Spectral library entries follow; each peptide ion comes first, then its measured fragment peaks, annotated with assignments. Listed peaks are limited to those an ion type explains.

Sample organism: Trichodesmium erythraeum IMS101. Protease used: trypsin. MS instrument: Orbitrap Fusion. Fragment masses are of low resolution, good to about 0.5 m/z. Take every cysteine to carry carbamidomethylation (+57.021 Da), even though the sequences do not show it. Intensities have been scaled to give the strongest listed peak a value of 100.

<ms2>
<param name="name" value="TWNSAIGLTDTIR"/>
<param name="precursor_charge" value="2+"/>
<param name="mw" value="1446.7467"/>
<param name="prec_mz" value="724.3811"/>
<masses>1160.53 1143.46 1047.48 1046.45 960.45 959.44 889.43 888.42 775.33 758.30 757.30 719.27 718.29 606.21 605.21 542.15 504.25 489.12 487.13 402.12 390.15 389.14 288.06 260.11 175.12 159.09</masses>
<heights>59 14 14 37 9 33 22 64 100 5 4 5 12 3 17 5 8 5 3 5 3 24 46 46 15 19</heights>
<label>"y11" "b11-NH3 or y11-NH3" "y10 isotope" "y10" "y9 isotope" "y9" "y8 isotope" "y8" "y7" "y7-NH3" "y7-H2O" "y6 isotope" "y6" "y5 isotope" "y5" "b5-H2O" "y4" "b4" "y4-NH3" "b3" "y3 isotope" "y3" "y2 or b2" "a2" "y1" "immonium W"</label>
</ms2>
Posterior probability: 99%

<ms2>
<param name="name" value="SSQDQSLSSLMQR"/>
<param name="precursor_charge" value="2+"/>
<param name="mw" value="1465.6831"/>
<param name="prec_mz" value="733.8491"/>
<masses>1165.45 1164.49 1050.48 1049.44 1034.41 1033.38 1031.43 922.38 921.38 835.33 834.33 721.25 634.29 615.25 547.24 516.33 435.13 434.09 418.10 417.09 303.07 286.08 285.05 175.07 157.04 147.07</masses>
<heights>24 50 11 44 9 10 10 28 100 26 49 94 34 9 16 7 9 24 12 14 11 29 13 22 12 11</heights>
<label>"y10 isotope" "y10" "y9 isotope" "y9" "b10 isotope" "b10" "y9-H2O" "y8 isotope" "y8" "y7 isotope" "y7" "y6" "y5" "b6-H2O" "y4" "y9-H2O(2+)" "y3 isotope" "y3" "b4" "y3-NH3" "b3 or y2" "b3-NH3 or y2-NH3" "b3-H2O" "y1 or b2" "b2-H2O or y1-H2O" "a2"</label>
</ms2>
Posterior probability: 99%

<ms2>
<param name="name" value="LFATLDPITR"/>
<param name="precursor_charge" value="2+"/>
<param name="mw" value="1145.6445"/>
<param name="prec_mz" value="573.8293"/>
<masses>887.39 886.40 868.45 816.48 815.37 715.27 714.33 601.25 486.20 469.16 332.10 276.07 261.05 233.09 175.09 157.02</masses>
<heights>19 58 6 6 26 6 12 18 100 8 4 5 20 41 8 4</heights>
<label>"y8 isotope" "y8" "y8-H2O" "y7 isotope" "y7" "y6 isotope" "y6" "y5" "y4" "y4-NH3" "b3" "y2" "b2" "a2" "y1" "y1-H2O"</label>
</ms2>
Posterior probability: 99%

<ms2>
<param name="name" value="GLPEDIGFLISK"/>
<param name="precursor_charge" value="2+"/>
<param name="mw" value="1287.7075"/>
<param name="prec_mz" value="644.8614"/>
<masses>1022.46 1021.59 893.39 892.41 778.37 777.30 665.28 664.28 607.31 559.71 460.26 397.03 389.20 347.13 268.02 234.11 171.03 147.04 143.05</masses>
<heights>13 21 39 81 23 47 25 57 19 81 15 26 13 38 15 60 29 28 100</heights>
<label>"y9 isotope" "y9" "y8 isotope" "y8" "y7 isotope" "y7" "y6 isotope" "y6" "y5" "y10(2+)" "y4" "b4" "y7(2+)" "y3" "b3" "y2" "b2" "y1" "a2"</label>
</ms2>
Posterior probability: 99%